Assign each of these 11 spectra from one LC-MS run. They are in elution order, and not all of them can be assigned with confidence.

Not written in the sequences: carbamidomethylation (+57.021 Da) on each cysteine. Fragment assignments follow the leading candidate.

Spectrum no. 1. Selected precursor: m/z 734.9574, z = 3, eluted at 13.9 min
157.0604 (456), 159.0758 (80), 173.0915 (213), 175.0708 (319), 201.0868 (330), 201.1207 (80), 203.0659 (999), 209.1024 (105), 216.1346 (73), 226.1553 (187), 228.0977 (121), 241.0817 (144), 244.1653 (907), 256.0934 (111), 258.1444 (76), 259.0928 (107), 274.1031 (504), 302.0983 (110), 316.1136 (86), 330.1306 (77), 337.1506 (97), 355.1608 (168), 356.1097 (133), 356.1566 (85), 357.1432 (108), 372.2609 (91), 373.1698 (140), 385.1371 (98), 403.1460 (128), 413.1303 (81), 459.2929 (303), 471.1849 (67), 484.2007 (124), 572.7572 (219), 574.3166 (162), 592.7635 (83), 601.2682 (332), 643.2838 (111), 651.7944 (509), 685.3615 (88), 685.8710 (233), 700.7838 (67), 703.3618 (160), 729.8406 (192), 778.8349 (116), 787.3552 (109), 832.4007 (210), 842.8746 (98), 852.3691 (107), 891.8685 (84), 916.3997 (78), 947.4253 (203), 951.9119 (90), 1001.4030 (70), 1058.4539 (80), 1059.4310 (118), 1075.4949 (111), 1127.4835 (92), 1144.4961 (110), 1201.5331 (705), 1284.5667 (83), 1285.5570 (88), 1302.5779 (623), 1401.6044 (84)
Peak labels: y(2)+ = 244.17, y(3)+ = 372.26, y(4)+ = 459.29, y(5)+ = 574.32, y(6)+ = 703.36, y(7)+ = 832.40, y(8)+ = 947.43, y(9)+ = 1075.49, y(12)++ = 700.78, y(14)++ = 778.83, b(2)+ = 203.07, b(3)+ = 274.10, b(4)+ = 403.15, y(2)-H2O+ = 226.16, y(9)-NH3+ = 1058.45, y(10)-H3PO4++ = 572.76, y(11)-H3PO4+ = 1201.53, y(11)-H3PO4++ = 601.27, y(12)-H3PO4+ = 1302.58, y(12)-H3PO4++ = 651.79, y(14)-H3PO4++ = 729.84, y(15)-H3PO4++ = 787.36, y(17)-H3PO4++ = 916.40, y(18)-H3PO4++ = 951.91, b(3)-H2O+ = 256.09, b(4)-H2O+ = 385.14, a(2)+ = 175.07, internal TG = 159.08, internal AE-CO = 173.09, internal AE = 201.09, internal SK = 216.13, internal EE-H2O = 241.08, internal GVT = 258.14, internal EE = 259.09, internal EDG = 302.10, internal DAE = 316.11, internal AEE = 330.13, internal DGVT = 373.17
Potential peptides:
1. SDAEEDGVTGS[Phospho]QDEEDSKPK: 0.99
Calculated mass: 2201.8485 Da
Measured neutral mass: 2201.850 Da

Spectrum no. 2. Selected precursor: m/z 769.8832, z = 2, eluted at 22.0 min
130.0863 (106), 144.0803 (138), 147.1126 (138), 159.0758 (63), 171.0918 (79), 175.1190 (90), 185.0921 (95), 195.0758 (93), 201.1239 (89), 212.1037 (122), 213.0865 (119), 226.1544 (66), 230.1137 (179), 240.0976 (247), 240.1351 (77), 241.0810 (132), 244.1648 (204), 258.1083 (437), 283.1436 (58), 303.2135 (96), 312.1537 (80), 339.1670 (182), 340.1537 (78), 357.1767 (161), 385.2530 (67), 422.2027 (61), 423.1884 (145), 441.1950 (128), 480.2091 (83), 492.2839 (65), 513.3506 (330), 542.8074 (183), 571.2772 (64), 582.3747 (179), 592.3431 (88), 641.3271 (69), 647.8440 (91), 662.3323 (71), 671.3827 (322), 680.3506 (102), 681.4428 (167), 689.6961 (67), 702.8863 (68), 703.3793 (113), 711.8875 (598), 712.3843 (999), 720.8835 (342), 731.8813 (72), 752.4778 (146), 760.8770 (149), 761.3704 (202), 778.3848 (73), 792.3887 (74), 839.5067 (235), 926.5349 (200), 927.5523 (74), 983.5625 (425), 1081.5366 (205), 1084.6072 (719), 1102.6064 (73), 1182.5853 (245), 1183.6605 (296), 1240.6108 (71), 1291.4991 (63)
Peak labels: y(1)+ = 147.11, y(2)+ = 303.21, y(4)+ = 513.35, y(5)+ = 680.35, y(10)+ = 1081.54, y(11)+ = 1182.59, y(12)++ = 641.33, b(2)+ = 258.11, b(3)+ = 357.18, y(1)-NH3+ = 130.09, y(5)-H3PO4+ = 582.37, y(5)-H2O+ = 662.33, y(6)-H3PO4+ = 681.44, y(7)-H3PO4+ = 752.48, y(8)-H3PO4+ = 839.51, y(9)-H3PO4+ = 926.53, y(10)-H3PO4+ = 983.56, y(10)-H3PO4++ = 492.28, y(11)-H3PO4+ = 1084.61, y(11)-H3PO4++ = 542.81, y(12)-H3PO4++ = 592.34, b(2)-H2O+ = 240.10, b(2)-NH3+ = 241.08, b(3)-H2O+ = 339.17, b(3)-NH3+ = 340.15, b(4)-NH3+ = 441.20, b(13)-H3PO4++ = 647.84, a(2)+ = 230.11, precursor-H2O++ = 760.88, precursor-NH3++ = 761.37, internal TG = 159.08, internal VT = 201.12
Potential peptides:
1. QEVTGSSAVS[Phospho]PIRK: 0.99
Calculated mass: 1537.7501 Da
Measured neutral mass: 1537.752 Da

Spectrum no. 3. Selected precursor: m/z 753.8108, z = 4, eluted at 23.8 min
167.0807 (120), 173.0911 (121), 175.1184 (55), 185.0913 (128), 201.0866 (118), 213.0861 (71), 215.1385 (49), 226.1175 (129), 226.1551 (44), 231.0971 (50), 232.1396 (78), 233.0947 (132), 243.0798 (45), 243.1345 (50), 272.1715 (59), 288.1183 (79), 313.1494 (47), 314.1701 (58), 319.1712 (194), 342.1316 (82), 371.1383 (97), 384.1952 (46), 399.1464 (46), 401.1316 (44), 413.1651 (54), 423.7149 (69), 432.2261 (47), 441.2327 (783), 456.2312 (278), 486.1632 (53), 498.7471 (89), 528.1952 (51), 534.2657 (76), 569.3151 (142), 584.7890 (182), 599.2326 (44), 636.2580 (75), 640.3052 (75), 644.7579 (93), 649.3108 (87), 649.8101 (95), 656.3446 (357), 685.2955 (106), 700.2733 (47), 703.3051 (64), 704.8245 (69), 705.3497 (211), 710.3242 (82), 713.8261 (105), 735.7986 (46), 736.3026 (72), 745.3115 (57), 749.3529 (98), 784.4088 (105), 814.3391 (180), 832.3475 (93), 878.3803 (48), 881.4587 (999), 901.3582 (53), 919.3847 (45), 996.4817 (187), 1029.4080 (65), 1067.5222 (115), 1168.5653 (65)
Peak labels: y(1)+ = 175.12, y(2)+ = 232.14, y(3)+ = 319.17, y(4)+ = 456.23, y(5)+ = 569.32, y(6)+ = 656.34, y(7)+ = 784.41, y(8)+ = 881.46, y(8)++ = 441.23, y(9)+ = 996.48, y(9)++ = 498.75, y(10)+ = 1067.52, y(10)++ = 534.27, y(11)+ = 1168.57, y(11)++ = 584.79, y(12)++ = 649.31, y(13)++ = 713.83, y(14)++ = 749.35, b(6)+ = 703.31, b(7)+ = 832.35, b(8)+ = 919.38, y(7)-NH3++ = 384.20, y(8)-H2O++ = 432.23, y(12)-H2O++ = 640.31, y(13)-H2O++ = 704.82, b(2)-H2O+ = 243.08, b(3)-H2O+ = 371.14, b(4)-H2O+ = 486.16, b(6)-H2O+ = 685.30, b(7)-H2O+ = 814.34, b(8)-H2O+ = 901.36, a(2)+ = 233.09, internal TA = 173.09, internal DP-CO = 185.09, internal AE = 201.09, internal DP = 213.09, internal PQ = 226.12, internal ET = 231.10, internal AES = 288.12, internal PQS = 313.15, y(12)++ iso1 = 649.81
Potential peptides:
1. EMQDKAESES[Phospho]DGQAEETADPQSLHSGR: 0.90
2. EMQDKAES[Phospho]ESDGQAEETADPQSLHSGR: 0.10
Same sequence; the site is what is uncertain.
Calculated mass: 3011.2088 Da
Measured neutral mass: 3011.214 Da

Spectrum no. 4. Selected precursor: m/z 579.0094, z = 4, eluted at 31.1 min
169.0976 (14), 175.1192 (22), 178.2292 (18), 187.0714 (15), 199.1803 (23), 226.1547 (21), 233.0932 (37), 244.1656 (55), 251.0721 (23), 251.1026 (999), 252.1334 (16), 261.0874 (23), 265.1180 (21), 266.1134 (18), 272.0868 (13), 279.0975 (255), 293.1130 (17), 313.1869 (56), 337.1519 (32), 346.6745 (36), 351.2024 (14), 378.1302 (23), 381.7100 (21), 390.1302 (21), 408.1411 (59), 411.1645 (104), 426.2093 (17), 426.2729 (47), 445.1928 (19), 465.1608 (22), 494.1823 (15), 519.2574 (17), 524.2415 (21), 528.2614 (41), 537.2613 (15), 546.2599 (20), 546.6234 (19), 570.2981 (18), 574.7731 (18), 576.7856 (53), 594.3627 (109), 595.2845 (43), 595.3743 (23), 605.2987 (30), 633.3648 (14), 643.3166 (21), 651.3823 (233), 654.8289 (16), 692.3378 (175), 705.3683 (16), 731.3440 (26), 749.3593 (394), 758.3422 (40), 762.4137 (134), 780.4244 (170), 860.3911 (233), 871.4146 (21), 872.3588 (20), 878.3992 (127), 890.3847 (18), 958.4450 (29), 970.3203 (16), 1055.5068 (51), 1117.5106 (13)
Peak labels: y(6)+ = 643.32, y(7)+ = 758.34, y(8)+ = 871.41, y(9)+ = 958.45, y(10)+ = 1055.51, y(10)++ = 528.26, y(11)++ = 576.79, y(12)++ = 605.30, y(13)++ = 654.83, y(10)-H2O++ = 519.26, b(8)-H2O++ = 494.18
Potential peptides:
1. QLSHDQES[Phospho]VGPPSLDGQHSSK: 0.55
2. QLS[Phospho]HDQESVGPPSLDGQHSSK: 0.35
Same sequence; the site is what is uncertain.
Measured neutral mass: 2312.008 Da

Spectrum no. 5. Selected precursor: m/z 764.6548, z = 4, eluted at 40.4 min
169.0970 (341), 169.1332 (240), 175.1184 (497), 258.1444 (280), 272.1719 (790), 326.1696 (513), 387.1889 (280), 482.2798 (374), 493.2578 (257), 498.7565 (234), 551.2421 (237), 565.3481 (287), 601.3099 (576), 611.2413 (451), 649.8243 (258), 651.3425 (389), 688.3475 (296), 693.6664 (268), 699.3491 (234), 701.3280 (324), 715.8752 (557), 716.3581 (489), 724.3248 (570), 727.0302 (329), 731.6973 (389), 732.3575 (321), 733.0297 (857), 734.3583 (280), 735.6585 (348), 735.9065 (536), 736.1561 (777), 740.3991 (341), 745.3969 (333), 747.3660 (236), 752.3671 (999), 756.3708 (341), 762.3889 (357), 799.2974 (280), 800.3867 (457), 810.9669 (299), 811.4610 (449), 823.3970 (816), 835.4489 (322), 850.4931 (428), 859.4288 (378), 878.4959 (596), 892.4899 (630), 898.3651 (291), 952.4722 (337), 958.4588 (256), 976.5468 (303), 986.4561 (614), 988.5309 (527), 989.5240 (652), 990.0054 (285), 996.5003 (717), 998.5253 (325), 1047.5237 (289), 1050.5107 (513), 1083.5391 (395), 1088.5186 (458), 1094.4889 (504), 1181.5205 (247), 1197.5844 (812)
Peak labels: y(1)+ = 175.12, y(4)+ = 482.28, y(8)+ = 850.49, b(6)+ = 651.34, b(6)++ = 326.17, b(8)+ = 835.45, b(15)++ = 810.97, y(18)-NH3++ = 990.01
Potential peptides:
1. RAHSAQIAKPIRPGHY[Phospho]PASSPTAVHAVR: 0.30
2. RAHSAQIAKPIRPGHYPASS[Phospho]PTAVHAVR: 0.20
3. RAHSAQIAKPIRPGHYPAS[Phospho]SPTAVHAVR: 0.05
Same sequence; the site is what is uncertain.
Measured neutral mass: 3054.590 Da

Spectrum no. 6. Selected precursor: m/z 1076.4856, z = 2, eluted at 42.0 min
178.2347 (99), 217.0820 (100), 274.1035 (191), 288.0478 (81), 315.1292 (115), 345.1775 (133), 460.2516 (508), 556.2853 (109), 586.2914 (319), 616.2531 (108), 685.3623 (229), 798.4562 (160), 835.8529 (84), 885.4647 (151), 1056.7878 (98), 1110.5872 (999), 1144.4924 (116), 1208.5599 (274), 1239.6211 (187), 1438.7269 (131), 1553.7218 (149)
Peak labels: y(4)+ = 460.25, y(11)+ = 1208.56, b(2)+ = 217.08, b(3)+ = 274.10, b(6)+ = 616.25, y(6)-H3PO4+ = 586.29, y(7)-H3PO4+ = 685.36, y(11)-H3PO4+ = 1110.59, y(14)-H3PO4+ = 1438.73, internal QDA = 315.13
Potential peptides:
1. SEGVQDAQEPQSLVGS[Phospho]PSTR: 0.98
Calculated mass: 2150.9481 Da
Measured neutral mass: 2150.957 Da

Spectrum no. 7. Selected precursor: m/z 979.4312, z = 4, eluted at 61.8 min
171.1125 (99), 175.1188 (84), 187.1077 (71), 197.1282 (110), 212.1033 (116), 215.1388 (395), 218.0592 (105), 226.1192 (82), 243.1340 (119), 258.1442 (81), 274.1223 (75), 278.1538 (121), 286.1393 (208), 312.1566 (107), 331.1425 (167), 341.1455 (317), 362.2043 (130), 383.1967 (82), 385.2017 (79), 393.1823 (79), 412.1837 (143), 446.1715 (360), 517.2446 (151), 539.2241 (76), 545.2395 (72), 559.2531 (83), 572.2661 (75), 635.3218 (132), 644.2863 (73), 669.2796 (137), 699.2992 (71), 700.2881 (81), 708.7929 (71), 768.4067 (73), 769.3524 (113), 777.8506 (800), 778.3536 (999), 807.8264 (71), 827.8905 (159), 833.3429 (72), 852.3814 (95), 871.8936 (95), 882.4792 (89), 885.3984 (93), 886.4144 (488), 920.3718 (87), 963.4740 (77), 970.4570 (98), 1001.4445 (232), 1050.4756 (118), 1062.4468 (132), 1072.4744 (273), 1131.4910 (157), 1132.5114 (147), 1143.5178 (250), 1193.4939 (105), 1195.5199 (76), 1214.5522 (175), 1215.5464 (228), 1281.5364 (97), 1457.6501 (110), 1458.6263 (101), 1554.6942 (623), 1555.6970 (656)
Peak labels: y(3)+ = 362.20, y(5)+ = 635.32, y(8)+ = 886.41, y(9)+ = 1001.44, y(10)+ = 1072.47, y(11)+ = 1143.52, y(11)++ = 572.27, y(12)+ = 1214.55, y(15)+ = 1457.65, y(16)+ = 1554.69, y(16)++ = 777.85, b(2)+ = 243.13, b(13)++ = 708.79, b(21)++ = 1131.49, y(2)-NH3+ = 258.14, y(16)-NH3++ = 769.35, b(3)-H2O+ = 312.16, b(7)-H2O+ = 699.30, b(7)-NH3+ = 700.29, b(15)-H2O++ = 807.83, a(2)+ = 215.14, internal VA = 171.11, internal VP = 197.13, internal PGG = 212.10, internal CG = 218.06, internal PQ = 226.12, internal LC = 274.12, internal DVA = 286.14, internal LCG = 331.14, internal PGGE = 341.15, internal PGGEA = 412.18, internal CGLD = 446.17, y(16)++ iso1 = 778.35, y(12)+ iso1 = 1215.55, y(16)+ iso1 = 1555.70
Potential peptides:
1. ELSSGQDVAHS[Phospho]PQESALCGLDVPGGEAAADGGHCLSQK: 0.65
2. ELS[Phospho]SGQDVAHSPQESALCGLDVPGGEAAADGGHCLSQK: 0.10
3. ELSS[Phospho]GQDVAHSPQESALCGLDVPGGEAAADGGHCLSQK: 0.05
4. ELSSGQDVAHSPQES[Phospho]ALCGLDVPGGEAAADGGHCLSQK: 0.05
Same sequence; the site is what is uncertain.
Measured neutral mass: 3913.696 Da

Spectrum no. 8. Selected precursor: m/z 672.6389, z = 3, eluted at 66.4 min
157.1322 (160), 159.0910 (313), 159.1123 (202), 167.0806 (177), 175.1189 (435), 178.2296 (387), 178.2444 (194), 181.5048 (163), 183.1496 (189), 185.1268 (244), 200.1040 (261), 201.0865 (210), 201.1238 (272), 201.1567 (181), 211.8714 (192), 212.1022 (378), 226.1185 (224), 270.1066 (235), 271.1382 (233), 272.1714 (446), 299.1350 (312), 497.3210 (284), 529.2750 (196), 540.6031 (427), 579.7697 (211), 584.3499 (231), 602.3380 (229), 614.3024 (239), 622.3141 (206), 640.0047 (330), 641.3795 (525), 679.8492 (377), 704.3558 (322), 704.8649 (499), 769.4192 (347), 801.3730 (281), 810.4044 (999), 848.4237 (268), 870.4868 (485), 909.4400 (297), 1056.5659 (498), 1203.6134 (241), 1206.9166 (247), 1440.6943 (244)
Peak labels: y(1)+ = 175.12, y(2)+ = 272.17, y(4)+ = 497.32, y(5)+ = 584.35, y(6)+ = 641.38, y(7)+ = 769.42, y(8)+ = 870.49, y(9)+ = 1056.57, y(10)+ = 1203.61, y(12)++ = 704.36, y(14)++ = 810.40, b(3)-H2O+ = 212.10, b(4)-H3PO4+ = 299.14, internal PDG = 270.11, W immonium = 159.09
Potential peptides:
1. AASS[Phospho]PDGFFWTQGSPKPR: 0.55
2. AAS[Phospho]SPDGFFWTQGSPKPR: 0.40
Same sequence; the site is what is uncertain.
Measured neutral mass: 2014.895 Da

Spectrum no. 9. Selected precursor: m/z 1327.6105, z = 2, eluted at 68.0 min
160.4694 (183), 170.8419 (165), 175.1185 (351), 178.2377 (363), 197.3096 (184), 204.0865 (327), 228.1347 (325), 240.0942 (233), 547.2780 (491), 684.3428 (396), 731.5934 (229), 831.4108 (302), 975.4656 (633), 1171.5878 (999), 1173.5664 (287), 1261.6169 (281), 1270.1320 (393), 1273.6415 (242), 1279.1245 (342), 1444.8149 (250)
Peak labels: y(1)+ = 175.12, y(5)+ = 547.28, y(6)+ = 684.34, y(7)+ = 831.41, y(9)+ = 975.47, y(11)+ = 1171.59, internal LN = 228.13
Potential peptides:
1. ELLNSLGGESSGGTT[Phospho]PVGSFHTEAAR: 0.30
2. ELLNSLGGES[Phospho]SGGTTPVGSFHTEAAR: 0.10
3. ELLNSLGGESS[Phospho]GGTTPVGSFHTEAAR: 0.10
4. ELLNS[Phospho]LGGESSGGTTPVGSFHTEAAR: 0.05
Same sequence; the site is what is uncertain.
Measured neutral mass: 2653.206 Da

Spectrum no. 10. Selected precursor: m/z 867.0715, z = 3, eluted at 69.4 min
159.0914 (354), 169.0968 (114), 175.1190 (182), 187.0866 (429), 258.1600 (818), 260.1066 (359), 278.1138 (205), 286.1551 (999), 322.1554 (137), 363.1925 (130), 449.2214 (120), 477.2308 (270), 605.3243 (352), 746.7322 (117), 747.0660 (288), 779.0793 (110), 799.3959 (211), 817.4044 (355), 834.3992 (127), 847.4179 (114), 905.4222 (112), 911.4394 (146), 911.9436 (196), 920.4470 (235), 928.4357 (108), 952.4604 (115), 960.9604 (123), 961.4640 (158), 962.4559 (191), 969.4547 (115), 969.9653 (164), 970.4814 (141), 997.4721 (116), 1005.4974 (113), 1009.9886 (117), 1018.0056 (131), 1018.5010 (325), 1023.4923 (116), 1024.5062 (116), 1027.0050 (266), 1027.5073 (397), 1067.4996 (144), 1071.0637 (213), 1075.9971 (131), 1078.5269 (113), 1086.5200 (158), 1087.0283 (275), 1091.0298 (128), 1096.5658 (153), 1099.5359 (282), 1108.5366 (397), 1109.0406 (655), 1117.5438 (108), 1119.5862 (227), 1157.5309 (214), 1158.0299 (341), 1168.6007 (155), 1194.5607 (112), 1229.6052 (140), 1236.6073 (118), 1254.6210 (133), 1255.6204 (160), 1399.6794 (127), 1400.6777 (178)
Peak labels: y(3)+ = 363.19, y(4)+ = 477.23, y(5)+ = 605.32, y(7)+ = 817.40, y(16)++ = 969.45, y(18)++ = 1076.00, y(19)++ = 1157.53, b(2)+ = 286.16, b(3)+ = 449.22, b(7)+ = 905.42, y(7)-H2O+ = 799.40, y(12)-H3PO4+ = 1254.62, y(16)-H3PO4++ = 920.45, y(17)-H2O++ = 1009.99, y(18)-H3PO4++ = 1027.01, y(18)-NH3++ = 1067.50, y(19)-H3PO4++ = 1108.54, b(9)-H2O+ = 1229.61, a(2)+ = 258.16, precursor-H3PO4+++ = 834.40, internal PA = 169.10, internal YN = 278.11, W immonium = 159.09, y(18)-H3PO4++ iso1 = 1027.51, y(19)-H3PO4++ iso1 = 1109.04, y(19)++ iso1 = 1158.03, y(12)-H3PO4+ iso1 = 1255.62
Potential peptides:
1. VWYNVENWRPAVTS[Phospho]PDKNSEK: 0.85
Calculated mass: 2598.1904 Da
Measured neutral mass: 2598.193 Da

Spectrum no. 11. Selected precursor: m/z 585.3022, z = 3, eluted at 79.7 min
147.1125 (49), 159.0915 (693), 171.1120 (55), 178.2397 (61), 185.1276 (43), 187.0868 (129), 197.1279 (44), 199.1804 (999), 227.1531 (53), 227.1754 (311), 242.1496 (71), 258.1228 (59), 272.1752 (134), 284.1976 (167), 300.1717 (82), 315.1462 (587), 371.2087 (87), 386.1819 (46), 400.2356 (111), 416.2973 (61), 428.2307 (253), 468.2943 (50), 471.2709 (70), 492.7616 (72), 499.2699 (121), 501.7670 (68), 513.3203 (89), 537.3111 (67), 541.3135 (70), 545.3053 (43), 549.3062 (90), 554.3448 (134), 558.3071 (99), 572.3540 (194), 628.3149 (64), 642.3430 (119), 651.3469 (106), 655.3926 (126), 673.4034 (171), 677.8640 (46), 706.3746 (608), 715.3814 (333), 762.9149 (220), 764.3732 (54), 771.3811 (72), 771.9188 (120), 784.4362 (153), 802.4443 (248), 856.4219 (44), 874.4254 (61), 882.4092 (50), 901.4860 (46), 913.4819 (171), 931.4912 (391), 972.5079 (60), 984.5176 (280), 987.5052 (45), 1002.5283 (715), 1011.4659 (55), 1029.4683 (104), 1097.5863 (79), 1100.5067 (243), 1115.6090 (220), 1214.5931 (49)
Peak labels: y(1)+ = 147.11, y(3)+ = 416.30, y(6)+ = 771.38, y(8)+ = 1029.47, y(9)+ = 1100.51, y(13)++ = 764.37, b(2)+ = 227.18, b(3)+ = 284.20, b(5)+ = 541.31, y(5)-H3PO4+ = 572.35, y(6)-H3PO4+ = 673.40, y(7)-H3PO4+ = 802.44, y(7)-H2O+ = 882.41, y(8)-H3PO4+ = 931.49, y(8)-H2O+ = 1011.47, y(9)-H3PO4+ = 1002.53, y(9)-H3PO4++ = 501.77, y(10)-H3PO4+ = 1115.61, y(10)-H3PO4++ = 558.31, y(11)-H3PO4++ = 651.35, y(13)-H3PO4++ = 715.38, y(14)-H3PO4++ = 771.92, a(2)+ = 199.18, a(5)+ = 513.32, internal LG = 171.11, internal LA = 185.13, internal LGA = 242.15, internal AW = 258.12, internal WL-CO = 272.18, internal WL = 300.17, internal GAW = 315.15, internal AWL = 371.21, internal LGAW = 428.23, W immonium = 159.09
Potential peptides:
1. ILGAWLAEETSS[Phospho]LRK: 0.70
2. ILGAWLAEETS[Phospho]SLRK: 0.25
Same sequence; the site is what is uncertain.
Measured neutral mass: 1752.885 Da

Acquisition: The sample originates from Mus musculus. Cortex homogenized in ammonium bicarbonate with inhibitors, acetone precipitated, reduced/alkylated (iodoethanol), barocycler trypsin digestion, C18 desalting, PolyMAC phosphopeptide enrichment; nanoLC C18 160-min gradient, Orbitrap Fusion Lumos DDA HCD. Recorded for this sample: strain: C57; material: sensorimotor cortex homogenate; treatment: alpha-synuclein preformed fibrils; time: 3 months post-injection; extract: phosphopeptide enrichment (PolyMAC). Digestion: trypsin. The instrument in this experiment was Orbitrap Fusion Lumos; ions were fragmented by HCD.